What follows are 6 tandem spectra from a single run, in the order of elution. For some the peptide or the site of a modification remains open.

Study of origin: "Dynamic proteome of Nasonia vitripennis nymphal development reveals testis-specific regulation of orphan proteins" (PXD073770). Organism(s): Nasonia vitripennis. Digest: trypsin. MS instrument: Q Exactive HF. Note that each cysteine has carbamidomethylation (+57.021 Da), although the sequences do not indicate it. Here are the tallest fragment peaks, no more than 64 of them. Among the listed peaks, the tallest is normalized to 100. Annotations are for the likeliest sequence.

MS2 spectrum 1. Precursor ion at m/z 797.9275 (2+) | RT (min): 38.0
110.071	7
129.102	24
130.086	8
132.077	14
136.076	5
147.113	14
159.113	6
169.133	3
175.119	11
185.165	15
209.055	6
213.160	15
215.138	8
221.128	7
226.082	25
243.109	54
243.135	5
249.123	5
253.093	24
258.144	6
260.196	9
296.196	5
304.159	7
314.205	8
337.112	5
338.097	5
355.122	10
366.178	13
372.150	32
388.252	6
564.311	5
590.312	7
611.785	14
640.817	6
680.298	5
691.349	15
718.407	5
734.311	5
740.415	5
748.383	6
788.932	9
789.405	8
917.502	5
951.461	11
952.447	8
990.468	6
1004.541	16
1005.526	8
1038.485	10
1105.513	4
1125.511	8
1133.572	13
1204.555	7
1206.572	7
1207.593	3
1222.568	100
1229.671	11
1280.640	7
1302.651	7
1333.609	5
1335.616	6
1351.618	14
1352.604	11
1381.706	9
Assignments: 147.113 (y_1 +K) | 388.252 (y_3 +LQ) | 718.407 (y_6 +KSD) | 917.502 (y_8 +AQ) | 1133.572 (y_10 +ES) | 1280.640 (y_11 +F) | 640.817 (y_11++) | 1381.706 (y_12 +T) | 691.349 (y_12++) | 213.160 (b_2 +VL) | 314.205 (b_3 +T) | 590.312 (b_5 +FE) | 748.383 (b_7 +SA) | 1004.541 (b_9 +QK) | 129.102 (y_1-H2O) | 130.086 (y_1-NH3) | 258.144 (y_2-NH3) | 296.196 (b_3-H2O) | 1302.651 (b_12-NH3) | 185.165 (a_2)
First choice: VLTFESAQKSDLQK as its M+1 isotope
Certainty: secure
Mods: none; Molecular formula: C70H116N18O24; Calculated monoisotopic mass: 1592.8410 Da; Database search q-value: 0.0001; Species: Nasonia vitripennis

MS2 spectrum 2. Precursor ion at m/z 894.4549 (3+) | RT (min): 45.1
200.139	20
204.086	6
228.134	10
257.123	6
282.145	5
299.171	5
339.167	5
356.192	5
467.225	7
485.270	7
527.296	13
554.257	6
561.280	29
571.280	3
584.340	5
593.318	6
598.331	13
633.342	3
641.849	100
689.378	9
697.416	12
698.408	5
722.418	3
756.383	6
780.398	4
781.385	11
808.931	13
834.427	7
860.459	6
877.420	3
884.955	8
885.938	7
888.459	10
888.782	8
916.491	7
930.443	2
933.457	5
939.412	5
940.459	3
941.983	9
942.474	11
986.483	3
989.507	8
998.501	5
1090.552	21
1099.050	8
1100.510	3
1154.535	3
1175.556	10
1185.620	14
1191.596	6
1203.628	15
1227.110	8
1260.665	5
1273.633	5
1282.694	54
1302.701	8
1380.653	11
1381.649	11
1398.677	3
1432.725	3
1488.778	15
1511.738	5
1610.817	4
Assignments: 561.280 (y_5) | 689.378 (y_6 +K) | 916.491 (y_8 +NI) | 1185.620 (y_11 +PTA) | 593.318 (y_11++) | 1282.694 (y_12 +P) | 641.849 (y_12++) | 1511.738 (y_14 +ND) | 756.383 (y_14++) | 1610.817 (y_15 +V) | 834.427 (y_16++ +G) | 884.955 (y_17++ +T) | 941.983 (y_18++ +N) | 998.501 (y_19++ +I) | 1099.050 (y_21++ +SN) | 1191.596 (y_23++ +GQ) | 1227.110 (y_24++ +A) | 228.134 (b_2 +QV) | 299.171 (b_3 +A) | 356.192 (b_4 +G) | 571.280 (b_6 +QS) | 1398.677 (b_14) | 485.270 (y_9-H2O++) | 633.342 (y_12-NH3++) | 933.457 (y_18-NH3++) | 989.507 (y_19-H2O++) | 1090.552 (y_21-NH3++) | 282.145 (b_3-NH3) | 339.167 (b_4-NH3) | 467.225 (b_5-NH3) | 554.257 (b_6-NH3) | 780.398 (b_8-H2O) | 781.385 (b_8-NH3) | 1380.653 (b_14-H2O) | 1381.649 (b_14-NH3) | 200.139 (a_2) | 888.459 (prec-NH3+++) | 257.123 (AGQ internal)
First choice: QVAGQSNINTGVNDPPTANIKPMSAR as its M+1 isotope
Certainty: secure
Mods: none; Molecular formula: C111H186N36O39S; Calculated monoisotopic mass: 2679.3399 Da; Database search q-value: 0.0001

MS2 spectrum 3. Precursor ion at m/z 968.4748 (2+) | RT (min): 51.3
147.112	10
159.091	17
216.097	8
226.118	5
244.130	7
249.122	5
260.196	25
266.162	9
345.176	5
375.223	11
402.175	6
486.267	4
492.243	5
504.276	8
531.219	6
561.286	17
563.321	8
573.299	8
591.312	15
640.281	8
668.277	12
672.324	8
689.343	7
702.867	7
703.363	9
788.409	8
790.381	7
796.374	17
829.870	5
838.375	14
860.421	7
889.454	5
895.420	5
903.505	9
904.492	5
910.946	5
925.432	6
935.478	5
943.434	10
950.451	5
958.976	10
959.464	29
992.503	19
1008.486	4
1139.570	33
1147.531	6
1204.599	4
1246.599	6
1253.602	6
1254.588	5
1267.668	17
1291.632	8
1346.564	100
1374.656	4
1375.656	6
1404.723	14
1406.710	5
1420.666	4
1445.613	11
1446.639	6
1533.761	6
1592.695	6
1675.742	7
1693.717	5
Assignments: 147.112 (y_1 +K) | 260.196 (y_2 +L) | 375.223 (y_3 +D) | 561.286 (y_5 +GE) | 689.343 (y_6 +Q) | 788.409 (y_7 +V) | 935.478 (y_8 +F) | 992.503 (y_9 +G) | 1139.570 (y_10 +F) | 1267.668 (y_11 +K) | 1404.723 (y_12 +H) | 702.867 (y_12++) | 1533.761 (y_13 +E) | 860.421 (y_14++ +W) | 910.946 (y_15++ +T) | 216.097 (b_2 +NT) | 402.175 (b_3 +W) | 531.219 (b_4 +E) | 668.277 (b_5 +H) | 796.374 (b_6 +K) | 943.434 (b_7 +F) | 1147.531 (b_9 +GF) | 1246.599 (b_10 +V) | 1374.656 (b_11 +Q) | 1675.742 (b_14 +GED) | 838.375 (b_14++) | 672.324 (y_6-NH3) | 925.432 (b_7-H2O) | 829.870 (b_14-NH3++) | 640.281 (a_5) | 958.976 (prec-H2O++) | 959.464 (prec-NH3++) | 266.162 (HK internal) | 159.091 (imm W) | 703.363 (y_12++ isotope) | 1375.656 (b_11 isotope)
First choice: NTWEHKFGFVQGEDLK as its M+1 isotope
Certainty: secure
Mods: none; Molecular formula: C89H127N23O26; Calculated monoisotopic mass: 1933.9323 Da; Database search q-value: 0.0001; Species: Nasonia vitripennis

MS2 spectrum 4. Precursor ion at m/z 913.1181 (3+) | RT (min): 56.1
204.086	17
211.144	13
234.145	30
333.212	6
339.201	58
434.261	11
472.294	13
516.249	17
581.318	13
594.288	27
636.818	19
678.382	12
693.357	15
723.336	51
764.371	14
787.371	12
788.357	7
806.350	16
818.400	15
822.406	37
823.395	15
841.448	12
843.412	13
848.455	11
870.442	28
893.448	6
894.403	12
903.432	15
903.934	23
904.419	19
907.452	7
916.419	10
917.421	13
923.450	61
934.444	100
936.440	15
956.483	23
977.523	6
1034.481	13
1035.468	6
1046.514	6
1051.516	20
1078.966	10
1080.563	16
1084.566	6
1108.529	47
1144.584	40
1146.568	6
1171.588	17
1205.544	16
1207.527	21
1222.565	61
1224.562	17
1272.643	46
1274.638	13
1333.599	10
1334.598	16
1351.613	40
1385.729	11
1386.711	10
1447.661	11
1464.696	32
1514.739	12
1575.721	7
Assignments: 234.145 (y_2 +SK) | 333.212 (y_3 +V) | 434.261 (y_4 +T) | 594.288 (y_5 +C) | 723.336 (y_6 +E) | 822.406 (y_7 +V) | 923.450 (y_8 +T) | 1051.516 (y_9 +Q) | 1108.529 (y_10 +G) | 1222.565 (y_11 +N) | 1351.613 (y_12 +E) | 1464.696 (y_13 +L) | 787.371 (b_7) | 934.444 (b_8 +F) | 516.249 (b_9++ +P) | 1144.584 (b_10 +L) | 1272.643 (b_11 +Q) | 636.818 (b_11++) | 1385.729 (b_12 +L) | 693.357 (b_12++) | 1514.739 (b_13 +E) | 843.412 (b_15++ +NG) | 907.452 (b_16++ +Q) | 1034.481 (y_9-NH3) | 1205.544 (y_11-NH3) | 1333.599 (y_12-H2O) | 1334.598 (y_12-NH3) | 1447.661 (y_13-NH3) | 1575.721 (y_14-NH3) | 788.357 (y_14-NH3++) | 893.448 (y_16-NH3++) | 870.442 (b_8-CH4SO) | 916.419 (b_8-H2O) | 917.421 (b_8-NH3) | 211.144 (PL internal) | 339.201 (PLQ internal)
First choice: KPAQM(ox)QSFPLQLENGQTVECTVSK as its M+1 isotope
Certainty: secure
Mods: oxidation on M5; Molecular formula: C116H190N32O40S2; Calculated monoisotopic mass: 2735.3259 Da; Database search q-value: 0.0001; Species: Nasonia vitripennis

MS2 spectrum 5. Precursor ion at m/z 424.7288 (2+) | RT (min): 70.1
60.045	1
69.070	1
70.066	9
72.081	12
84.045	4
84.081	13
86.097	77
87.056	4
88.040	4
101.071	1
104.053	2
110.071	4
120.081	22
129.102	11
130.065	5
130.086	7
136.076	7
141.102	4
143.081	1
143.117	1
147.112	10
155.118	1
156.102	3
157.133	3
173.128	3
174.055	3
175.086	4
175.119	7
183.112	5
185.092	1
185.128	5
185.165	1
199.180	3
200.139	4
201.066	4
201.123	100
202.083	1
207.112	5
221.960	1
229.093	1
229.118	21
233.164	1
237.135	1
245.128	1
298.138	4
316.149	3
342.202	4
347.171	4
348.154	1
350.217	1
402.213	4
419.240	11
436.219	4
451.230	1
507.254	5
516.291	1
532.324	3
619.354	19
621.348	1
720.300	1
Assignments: 147.112 (y_1 +K) | 436.219 (y_3 +AW(diox)) | 507.254 (y_4 +A) | 229.118 (b_2 +DL) | 342.202 (b_3 +L) | 129.102 (y_1-H2O) | 130.086 (y_1-NH3) | 347.171 (y_2-H2O) | 348.154 (y_2-NH3) | 88.040 (a_1) | 201.123 (a_2) | 143.081 (AA internal) | 157.133 (LA-CO internal) | 185.128 (LA internal) | 84.081 (imm K-NH3) | 86.097 (imm L/I)
First choice: DLLAAW(diox)K
Certainty: uncertain

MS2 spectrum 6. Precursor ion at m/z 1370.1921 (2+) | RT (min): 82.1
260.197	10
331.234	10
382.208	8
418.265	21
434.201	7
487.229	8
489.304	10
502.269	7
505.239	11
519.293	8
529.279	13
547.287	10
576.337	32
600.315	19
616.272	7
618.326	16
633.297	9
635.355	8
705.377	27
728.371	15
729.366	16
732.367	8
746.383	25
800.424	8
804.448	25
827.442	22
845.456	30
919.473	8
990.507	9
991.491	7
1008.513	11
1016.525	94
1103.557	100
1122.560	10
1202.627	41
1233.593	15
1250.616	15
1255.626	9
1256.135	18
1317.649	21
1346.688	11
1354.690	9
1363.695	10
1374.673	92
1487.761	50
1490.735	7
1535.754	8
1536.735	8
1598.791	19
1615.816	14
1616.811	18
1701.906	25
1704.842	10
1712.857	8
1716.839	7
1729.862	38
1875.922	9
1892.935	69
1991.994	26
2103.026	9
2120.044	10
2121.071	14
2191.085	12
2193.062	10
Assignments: 260.197 (y_2 +IK) | 331.234 (y_3 +A) | 418.265 (y_4 +S) | 489.304 (y_5 +A) | 576.337 (y_6 +S) | 705.377 (y_7 +E) | 804.448 (y_8 +V) | 919.473 (y_9 +D) | 1016.525 (y_10 +P) | 1103.557 (y_11 +S) | 1202.627 (y_12 +V) | 1317.649 (y_13 +D) | 1374.673 (y_14 +G) | 1487.761 (y_15 +L) | 1615.816 (y_16 +Q) | 1729.862 (y_17 +N) | 1892.935 (y_18 +Y) | 1991.994 (y_19 +V) | 2120.044 (y_20 +Q) | 2191.085 (y_21 +A) | 1255.626 (y_24++ +TAF) | 547.287 (b_6) | 618.326 (b_7 +A) | 746.383 (b_8 +Q) | 845.456 (b_9 +V) | 1008.513 (b_10 +Y) | 1122.560 (b_11 +N) | 1250.616 (b_12 +Q) | 1363.695 (b_13 +L) | 1535.754 (b_15 +GD) | 1598.791 (y_16-NH3) | 2103.026 (y_20-NH3) | 382.208 (b_5-H2O) | 529.279 (b_6-H2O) | 600.315 (b_7-H2O) | 728.371 (b_8-H2O) | 827.442 (b_9-H2O) | 990.507 (b_10-H2O) | 991.491 (b_10-NH3) | 1233.593 (b_12-NH3) | 1616.811 (b_16-H2O) | 519.293 (a_6) | 505.239 (QVYN internal) | 1256.135 (y_24++ isotope)
First choice: LGGTAFAQVYNQLGDVSPDVESASAIK as its M+2 isotope
Certainty: secure
Mods: none; Molecular formula: C120H189N31O42; Calculated monoisotopic mass: 2736.3606 Da; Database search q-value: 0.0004; Species: Nasonia vitripennis